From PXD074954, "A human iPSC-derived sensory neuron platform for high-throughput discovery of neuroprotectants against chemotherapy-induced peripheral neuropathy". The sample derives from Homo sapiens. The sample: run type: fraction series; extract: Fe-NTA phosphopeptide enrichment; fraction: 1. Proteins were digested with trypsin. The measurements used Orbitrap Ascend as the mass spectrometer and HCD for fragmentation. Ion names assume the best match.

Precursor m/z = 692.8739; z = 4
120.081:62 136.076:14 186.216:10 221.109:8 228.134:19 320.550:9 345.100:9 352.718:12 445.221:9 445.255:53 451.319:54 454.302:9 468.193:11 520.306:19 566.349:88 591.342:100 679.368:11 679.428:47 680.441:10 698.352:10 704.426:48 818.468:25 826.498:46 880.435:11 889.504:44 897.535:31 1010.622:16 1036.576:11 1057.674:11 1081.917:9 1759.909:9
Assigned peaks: 451.319 is y1, 566.349 is y2, 679.428 is y3, 826.498 is y4, 897.535 is y5, 1010.622 is y6, 520.306 is b2, 591.342 is b3, 704.426 is b4, 818.468 is b5, 889.504 is b6, 1036.576 is b7, 228.134 is LN internal, 120.081 is imm F, 136.076 is imm Y
Proposed peptide: [+304.2071]-SQALNAFGSGDYTAAIAFLDK[+304.2071] [99%]
Mods: a TMTpro tag on the N-terminus and a TMTpro tag on K21; Formula: C113[13C]14H196N26[15N]4O38; Theoretical neutral mass: 2767.4678 Da; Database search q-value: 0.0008; Protein match: DnaJ homolog subfamily C member 3 (DNAJC3, Q13217); Species: Homo sapiens; Residues the ladder does not order: S1-Q2, G8-A15